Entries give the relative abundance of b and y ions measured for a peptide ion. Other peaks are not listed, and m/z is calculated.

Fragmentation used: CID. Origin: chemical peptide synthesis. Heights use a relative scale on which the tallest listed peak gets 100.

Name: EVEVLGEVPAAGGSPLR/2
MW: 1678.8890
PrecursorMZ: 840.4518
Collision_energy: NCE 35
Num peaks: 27
358.161 3 b3+
385.256 4 y3+
457.229 7 b4+
472.288 2 y4+
529.309 2 y5+
570.313 12 b5+
586.331 13 y6+
612.341 1 y13++
627.335 6 b6+
657.368 5 y7+
661.875 1 y14++
726.396 5 y15++
728.405 3 y8+
756.377 21 b7+
825.458 100 y9+
855.446 32 b8+
924.526 23 y10+
952.499 1 b9+
1023.536 3 b10+
1053.569 8 y11+
1094.573 8 b11+
1110.590 47 y12+
1151.594 2 b12+
1208.616 2 b13+
1223.674 14 y13+
1295.648 5 b14+
1322.743 3 y14+

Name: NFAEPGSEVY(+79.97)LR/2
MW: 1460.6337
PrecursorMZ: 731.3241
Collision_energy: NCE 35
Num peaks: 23
262.119 12 b2+
333.156 13 b3+
452.202 1 y7++
462.198 25 b4+
500.729 11 y8++
531.233 9 y3+
559.251 3 b5+
565.250 4 y9++
600.768 9 y10++
616.273 3 b6+
630.301 5 y4+
674.303 5 y11++
703.305 22 b7+
759.344 2 y5+
832.347 3 b8+
846.376 2 y6+
903.397 3 y7+
931.416 3 b9+
1000.450 100 y8+
1129.493 6 y9+
1174.445 2 b10+
1200.530 9 y10+
1287.529 2 b11+

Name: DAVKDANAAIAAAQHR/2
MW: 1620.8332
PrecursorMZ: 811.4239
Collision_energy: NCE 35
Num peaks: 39
286.140 4 b3+
312.178 8 y2+
393.193 1 b8++
414.235 5 b4+
419.238 2 y8++
440.236 13 y3+
454.757 4 y9++
485.254 4 b10++
511.274 36 y4+
511.778 13 y10++
520.772 1 b11++
529.262 21 b5+
547.297 5 y11++
556.291 3 b12++
582.311 44 y5+
600.299 13 b6+
604.810 4 y12++
653.348 100 y6+
655.839 8 b14++
668.858 94 y13++
714.342 10 b7+
718.392 22 y14++
724.368 7 b15++
753.910 88 y15++
766.432 57 y7+
785.379 16 b8+
837.469 66 y8+
856.416 12 b9+
908.506 46 y9+
969.500 63 b10+
1022.549 47 y10+
1040.537 14 b11+
1093.586 60 y11+
1111.574 13 b12+
1182.611 6 b13+
1208.613 69 y12+
1310.670 7 b14+
1336.708 9 y13+
1447.729 17 b15+

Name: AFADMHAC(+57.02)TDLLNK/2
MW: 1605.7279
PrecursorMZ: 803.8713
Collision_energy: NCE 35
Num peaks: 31
261.156 13 y2+
290.150 4 b3+
374.240 19 y3+
405.177 13 b4+
452.676 2 b8++
487.324 59 y4+
536.217 33 b5+
560.713 6 b10++
601.786 29 y10++
602.351 46 y5+
617.255 9 b11++
659.300 31 y11++
673.276 55 b6+
673.797 42 b12++
694.818 63 y12++
703.398 15 y6+
730.818 8 b13++
744.313 42 b7+
768.353 21 y13++
863.429 53 y7+
904.344 15 b8+
934.466 100 y8+
1005.392 10 b9+
1071.525 93 y9+
1120.419 79 b10+
1202.566 23 y10+
1233.503 44 b11+
1317.593 9 y11+
1346.587 60 b12+
1388.630 9 y12+
1460.630 17 b13+

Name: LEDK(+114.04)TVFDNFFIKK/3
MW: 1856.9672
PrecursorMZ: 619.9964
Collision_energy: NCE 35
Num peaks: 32
243.134 18 b2+
275.208 4 y2+
341.718 2 y5++
358.161 7 b3+
388.292 2 y3+
398.739 15 y6++
400.711 2 b6++
456.253 9 y7++
474.245 3 b7++
529.787 31 y8++
531.759 3 b8++
535.360 17 y4+
579.321 15 y9++
588.780 6 b9++
629.845 6 y10++
662.314 5 b10++
682.429 11 y5+
701.346 10 b5+
735.849 3 b11++
750.914 24 y11++
792.391 7 b12++
796.472 17 y6+
800.415 16 b6+
808.428 100 y12++
856.438 2 b13++
872.949 60 y13++
911.499 9 y7+
947.483 2 b7+
1058.567 17 y8+
1062.510 5 b8+
1157.635 2 y9+
1470.690 2 b11+

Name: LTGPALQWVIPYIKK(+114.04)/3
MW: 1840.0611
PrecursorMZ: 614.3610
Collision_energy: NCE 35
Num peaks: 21
215.139 5 b2+
261.156 2 y1+
381.729 80 y5++
389.251 2 y2+
438.271 19 y6++
440.250 1 b5+
502.335 6 y3+
553.334 3 b6+
580.845 4 y8++
644.874 3 y9++
665.398 6 y4+
681.393 3 b7+
701.416 2 y10++
762.451 100 y5+
785.461 9 y12++
813.972 84 y13++
864.496 11 y14++
867.472 8 b8+
875.535 10 y6+
966.541 34 b9+
1079.625 15 b10+

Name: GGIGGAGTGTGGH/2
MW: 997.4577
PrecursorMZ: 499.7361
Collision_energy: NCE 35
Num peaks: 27
156.077 37 y1+
213.098 13 y2+
228.134 12 b3+
270.120 12 y3+
285.156 28 b4+
293.633 7 y7++
329.151 5 y8++
342.177 15 b5+
357.662 3 y9++
371.167 12 y4+
386.173 27 y10++
413.214 72 b6+
428.189 53 y5+
442.715 65 y11++
470.236 42 b7+
471.225 37 y12++
529.237 25 y6+
571.283 17 b8+
586.258 100 y7+
628.305 10 b9+
657.295 88 y8+
714.317 67 y9+
729.353 10 b10+
771.338 78 y10+
786.374 22 b11+
843.396 33 b12+
884.422 2 y11+

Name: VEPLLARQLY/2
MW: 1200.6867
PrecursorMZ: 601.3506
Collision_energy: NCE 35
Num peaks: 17
182.081 2 y1+
229.118 5 b2+
295.165 2 y2+
423.224 1 y3+
439.255 2 b4+
454.272 7 b8++
487.295 100 y8++
510.814 37 b9++
552.339 7 b5+
579.325 6 y4+
623.376 2 b6+
650.362 8 y5+
763.446 5 y6+
779.477 3 b7+
907.536 7 b8+
973.583 14 y8+
1020.620 5 b9+

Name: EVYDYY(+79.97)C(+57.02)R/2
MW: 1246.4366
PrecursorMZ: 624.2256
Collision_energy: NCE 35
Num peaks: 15
229.118 5 b2+
335.150 15 y2+
371.125 1 y4++
392.182 4 b3+
428.638 14 y5++
507.209 5 b4+
510.170 100 y6++
559.704 8 y7++
578.179 67 y3+
670.272 4 b5+
741.243 46 y4+
856.270 60 y5+
913.302 2 b6+
1019.333 31 y6+
1073.332 5 b7+

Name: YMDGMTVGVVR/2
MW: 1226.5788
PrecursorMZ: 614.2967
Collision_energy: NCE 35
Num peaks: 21
175.119 2 y1+
274.187 11 y2+
295.111 15 b2+
373.256 6 y3+
409.731 1 y8++
410.138 13 b3+
430.277 40 y4+
467.159 8 b4+
529.346 19 y5+
532.765 4 y10++
598.200 17 b5+
630.393 46 y6+
699.248 7 b6+
761.434 9 y7+
798.316 16 b7+
818.455 22 y8+
855.338 3 b8+
933.482 100 y9+
954.406 7 b9+
1053.474 4 b10+
1064.523 5 y10+